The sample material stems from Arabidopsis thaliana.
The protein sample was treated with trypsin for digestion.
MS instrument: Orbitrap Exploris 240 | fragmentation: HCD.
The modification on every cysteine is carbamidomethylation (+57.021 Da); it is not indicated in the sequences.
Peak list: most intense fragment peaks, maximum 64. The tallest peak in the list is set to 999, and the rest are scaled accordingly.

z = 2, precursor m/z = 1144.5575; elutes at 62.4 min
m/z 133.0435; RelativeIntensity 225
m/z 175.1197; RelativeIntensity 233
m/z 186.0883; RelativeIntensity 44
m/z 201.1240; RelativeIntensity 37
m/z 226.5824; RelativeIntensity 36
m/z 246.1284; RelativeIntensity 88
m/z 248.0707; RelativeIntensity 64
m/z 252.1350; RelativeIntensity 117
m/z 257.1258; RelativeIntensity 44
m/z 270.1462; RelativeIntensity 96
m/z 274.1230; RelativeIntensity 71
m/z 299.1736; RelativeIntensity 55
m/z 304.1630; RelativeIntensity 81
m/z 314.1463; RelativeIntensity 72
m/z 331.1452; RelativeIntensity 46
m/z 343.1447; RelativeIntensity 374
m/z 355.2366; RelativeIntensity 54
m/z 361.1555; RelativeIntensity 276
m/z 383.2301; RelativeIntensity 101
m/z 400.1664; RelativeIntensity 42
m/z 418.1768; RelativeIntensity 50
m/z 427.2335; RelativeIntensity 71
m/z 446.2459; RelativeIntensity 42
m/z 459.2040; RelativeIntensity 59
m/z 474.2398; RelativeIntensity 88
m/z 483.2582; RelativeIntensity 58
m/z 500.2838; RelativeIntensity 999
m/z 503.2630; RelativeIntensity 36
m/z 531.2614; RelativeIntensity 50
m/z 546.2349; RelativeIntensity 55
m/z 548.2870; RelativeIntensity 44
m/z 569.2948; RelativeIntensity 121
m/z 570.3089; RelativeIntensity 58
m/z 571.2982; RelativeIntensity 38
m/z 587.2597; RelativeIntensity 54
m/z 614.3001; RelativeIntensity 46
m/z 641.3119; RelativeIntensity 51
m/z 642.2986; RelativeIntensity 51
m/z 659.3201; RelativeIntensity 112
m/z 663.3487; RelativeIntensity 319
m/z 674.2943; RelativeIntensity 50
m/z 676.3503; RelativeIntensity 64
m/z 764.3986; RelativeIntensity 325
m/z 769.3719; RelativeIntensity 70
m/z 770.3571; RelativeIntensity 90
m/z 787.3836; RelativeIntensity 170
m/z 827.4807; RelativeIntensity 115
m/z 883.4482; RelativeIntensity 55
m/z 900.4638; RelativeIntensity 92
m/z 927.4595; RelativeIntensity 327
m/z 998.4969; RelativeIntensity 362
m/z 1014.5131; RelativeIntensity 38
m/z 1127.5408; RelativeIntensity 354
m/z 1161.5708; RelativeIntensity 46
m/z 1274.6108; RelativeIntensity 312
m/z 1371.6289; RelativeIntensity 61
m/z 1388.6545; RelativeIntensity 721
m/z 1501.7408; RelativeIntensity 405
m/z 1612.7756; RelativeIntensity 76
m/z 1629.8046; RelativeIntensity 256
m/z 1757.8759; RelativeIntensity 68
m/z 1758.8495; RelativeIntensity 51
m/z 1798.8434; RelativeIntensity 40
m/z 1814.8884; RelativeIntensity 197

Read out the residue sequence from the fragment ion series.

The precursor at m/z 1144.5575 with charge 2+ has a neutral mass of 2287.100 Da.

The y-ion series, read from the C-terminus, with a start of 19.018 (water plus a proton):
y1 175.1197: +156.1019 = R
y2 304.1630: +129.0433 = E
y4 500.2838: +196.1208 = tentatively P + V, order unknown
y5 663.3487: +163.0649 = Y
y6 764.3986: +101.0499 = T
y7 927.4595: +163.0609 = Y
y8 998.4969: +71.0374 = A
y9 1127.5408: +129.0439 = E
y10 1274.6108: +147.0700 = F
y11 1388.6545: +114.0437 = N
y12 1501.7408: +113.0863 = L/I
y13 1629.8046: +128.0638 = Q
y15 1814.8884: +185.0838 = tentatively A + N, or G + Q, order unknown
Taking the last y ion from MH+ leaves 473.22 = residues not identified by this step

The b series is read from the N-terminus and starts from a proton (1.007):
b2 201.1240: +200.1167 = tentatively L/I + S, or T + V, order unknown
b3 361.1555: +160.0315 = C(+57.02)
b4 474.2398: +113.0843 = L/I
b5 531.2614: +57.0216 = G
b6 659.3201: +128.0587 = Q
b7 787.3836: +128.0635 = Q
b8 900.4638: +113.0802 = L/I
b9 1014.5131: +114.0493 = N
b10 1161.5708: +147.0577 = F

Partial sequence: {200.1167}CLGQQLNFEAYTY{196.1208}ER. Leu and Ile weigh the same, so both are written L.

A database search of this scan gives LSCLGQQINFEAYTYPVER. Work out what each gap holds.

200.1167 = LS (calculated 200.116)
196.1208 = PV (calculated 196.121)
The whole peptide comes to 2287.094 Da, against 2287.100 measured.

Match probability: 0.99
Peak identities:
y4: 500.2838
y11: 1388.6545
y12: 1501.7408
b3-H2O: 343.1447
y8: 998.4969
y9: 1127.5408
y7: 927.4595
y6: 764.3986
y5: 663.3487
y10: 1274.6108
b3: 361.1555
y13: 1629.8046
y1: 175.1197
Imm-C(cam): 133.0435
y15: 1814.8884
b7: 787.3836
b6: 659.3201
b8: 900.4638
b7-NH3: 770.3571
b4: 474.2398
int. CL-CO: 246.1284
y2: 304.1630
y13-NH3: 1612.7756
int. GQQ: 314.1463
int. CL: 274.1230
int. LGQQ: 427.2335
b7-H2O: 769.3719
int. SC: 248.0707
y11-NH3: 1371.6289
int. CLGQ: 459.2040
y4-NH3: 483.2582
int. LGQ: 299.1736
b6-NH3: 642.2986
b6-H2O: 641.3119
b5: 531.2614
int. SCLG: 418.1768
b10: 1161.5708
int. CLG: 331.1452
int. GQ: 186.0883
int. QQ: 257.1258
a4: 446.2459
b9: 1014.5131
b2: 201.1240
a5: 503.2630